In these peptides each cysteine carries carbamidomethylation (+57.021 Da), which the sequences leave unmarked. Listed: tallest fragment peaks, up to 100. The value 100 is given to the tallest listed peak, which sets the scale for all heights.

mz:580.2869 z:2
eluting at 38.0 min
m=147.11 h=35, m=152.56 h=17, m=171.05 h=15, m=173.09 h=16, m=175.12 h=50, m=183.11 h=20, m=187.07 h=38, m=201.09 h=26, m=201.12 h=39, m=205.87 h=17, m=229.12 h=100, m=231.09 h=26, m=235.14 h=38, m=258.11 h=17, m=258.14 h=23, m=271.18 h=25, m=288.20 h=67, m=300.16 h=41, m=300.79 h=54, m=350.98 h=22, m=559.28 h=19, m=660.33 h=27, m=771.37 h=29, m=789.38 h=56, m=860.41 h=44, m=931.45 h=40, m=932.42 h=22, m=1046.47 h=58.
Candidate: IDAAETSSTHK, 0.90
Precursor mass error: +6.5 ppm
Share of listed intensity explained: 59%
Cleavages seen: 7 of 10
Taxon: Rattus norvegicus
Specificity: one end was not made by the enzyme
Order taken from the database: S7-H10
Labelled peaks:
mz,ion
229.12,b2
1046.47,y10
789.38,y7
860.41,y8
300.16,b3
931.45,y9
201.12,a2
187.07,internal DA
147.11,y1
771.37,y7-H2O
660.33,y6
201.09,internal AE
559.28,y5
258.11,internal DAA
173.09,internal AE-CO

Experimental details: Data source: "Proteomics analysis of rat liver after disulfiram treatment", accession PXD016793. Species sampled: Rattus norvegicus. The sample: strain: Sprague-Dawley; material: liver; treatment: none (standard diet alone); dose: 0 mg/kg body weight; medium: standard diet; time: 12 weeks. The digesting enzyme was trypsin. Mass spectrometer: Q Exactive. Fragmentation method: HCD.